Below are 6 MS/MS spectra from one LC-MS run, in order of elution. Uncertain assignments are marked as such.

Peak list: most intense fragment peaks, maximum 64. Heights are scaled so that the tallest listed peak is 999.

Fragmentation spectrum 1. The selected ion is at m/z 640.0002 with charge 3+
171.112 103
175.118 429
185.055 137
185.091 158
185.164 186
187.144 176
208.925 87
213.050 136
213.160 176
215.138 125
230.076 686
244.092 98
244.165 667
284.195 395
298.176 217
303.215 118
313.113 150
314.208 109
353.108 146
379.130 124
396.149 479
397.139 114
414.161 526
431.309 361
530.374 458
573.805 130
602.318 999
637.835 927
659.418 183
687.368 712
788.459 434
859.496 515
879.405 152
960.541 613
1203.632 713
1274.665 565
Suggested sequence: not identified

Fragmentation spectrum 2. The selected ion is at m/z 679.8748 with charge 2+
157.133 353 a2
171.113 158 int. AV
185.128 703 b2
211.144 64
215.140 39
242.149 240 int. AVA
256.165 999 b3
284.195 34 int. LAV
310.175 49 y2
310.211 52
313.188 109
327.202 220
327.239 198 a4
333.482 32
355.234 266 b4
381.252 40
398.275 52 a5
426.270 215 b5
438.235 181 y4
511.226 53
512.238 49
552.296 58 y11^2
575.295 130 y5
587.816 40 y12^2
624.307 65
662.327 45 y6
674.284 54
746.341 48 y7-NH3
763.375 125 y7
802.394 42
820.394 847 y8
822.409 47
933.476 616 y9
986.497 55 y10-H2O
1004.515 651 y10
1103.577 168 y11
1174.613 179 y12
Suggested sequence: ALAVAIGTSHGAYK
Certainty: 99%
PTMs: none; Molecular formula: C61H99N17O18; Precursor error: -0.3 ppm; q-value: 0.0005; Order not shown by the fragments: A1-L2, G11-A12, Y13-K14

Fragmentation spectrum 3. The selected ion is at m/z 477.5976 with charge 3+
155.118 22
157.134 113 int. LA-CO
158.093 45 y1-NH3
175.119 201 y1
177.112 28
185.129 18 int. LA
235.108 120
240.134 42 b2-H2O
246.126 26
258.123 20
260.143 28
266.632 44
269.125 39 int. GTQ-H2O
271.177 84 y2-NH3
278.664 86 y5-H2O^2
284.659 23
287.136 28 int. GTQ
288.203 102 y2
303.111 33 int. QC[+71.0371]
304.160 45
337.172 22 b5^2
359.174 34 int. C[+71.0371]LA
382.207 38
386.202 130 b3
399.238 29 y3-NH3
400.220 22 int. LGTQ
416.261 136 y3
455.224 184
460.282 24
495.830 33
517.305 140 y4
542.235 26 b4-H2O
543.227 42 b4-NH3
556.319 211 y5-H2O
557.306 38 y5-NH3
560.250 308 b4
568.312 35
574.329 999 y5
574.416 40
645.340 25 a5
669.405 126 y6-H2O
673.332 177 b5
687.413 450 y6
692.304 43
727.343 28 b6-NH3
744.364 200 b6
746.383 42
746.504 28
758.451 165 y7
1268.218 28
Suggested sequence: KEQC[+71.0371]LALGTQLR
Certainty: 90%
PTMs: propionamide on C4; Molecular formula: C60H107N19O19S; Precursor error: -0.1 ppm; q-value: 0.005; Order not shown by the fragments: K1-Q3

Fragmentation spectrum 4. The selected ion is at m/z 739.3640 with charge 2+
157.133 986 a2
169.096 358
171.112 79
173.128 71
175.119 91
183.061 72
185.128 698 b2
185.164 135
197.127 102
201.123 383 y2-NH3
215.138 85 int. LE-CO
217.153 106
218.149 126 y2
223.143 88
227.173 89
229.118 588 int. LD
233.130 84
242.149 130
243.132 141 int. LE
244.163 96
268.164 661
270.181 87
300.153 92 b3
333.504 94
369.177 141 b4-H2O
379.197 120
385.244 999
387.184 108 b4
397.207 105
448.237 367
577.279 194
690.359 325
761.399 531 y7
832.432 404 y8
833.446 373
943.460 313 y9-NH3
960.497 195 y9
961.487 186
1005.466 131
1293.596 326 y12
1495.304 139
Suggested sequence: ALDSMQASLEAE[+14.0157]AK
Certainty: 40%
Also possible: ALDSMQASLE[+14.0157]AEAK 35%; AIDSMQASLE[+14.0157]AEAK 15%

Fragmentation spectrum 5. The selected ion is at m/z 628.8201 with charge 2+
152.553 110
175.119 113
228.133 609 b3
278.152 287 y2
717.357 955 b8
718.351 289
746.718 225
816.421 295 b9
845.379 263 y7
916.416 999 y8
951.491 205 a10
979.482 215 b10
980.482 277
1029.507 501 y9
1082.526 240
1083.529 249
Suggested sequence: GGLLAAPDVYMK and a sodium ion in place of a proton (+21.982 Da), position not fixed by the fragments
Certainty: 90%

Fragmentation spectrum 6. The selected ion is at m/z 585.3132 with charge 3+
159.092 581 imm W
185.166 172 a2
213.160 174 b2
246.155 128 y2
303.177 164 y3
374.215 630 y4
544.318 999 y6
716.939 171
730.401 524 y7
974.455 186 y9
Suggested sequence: LVVGGTGPVDEWGIAGAR
Certainty: 90%
PTMs: none; Molecular formula: C78H124N22O24; Precursor error: +1.1 ppm; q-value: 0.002; Order not shown by the fragments: L1-V2, V3-V9, D10-E11, G13-I14, A17-R18

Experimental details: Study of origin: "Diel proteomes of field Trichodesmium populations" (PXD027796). The sample: organism: Trichodesmium; material: colonies of mixed morphology; setting: open ocean surface, subtropical Atlantic; extract: SDS protein extract, tryptic digest. Proteolysis was carried out with trypsin. Note that the instrument was Q Exactive HF.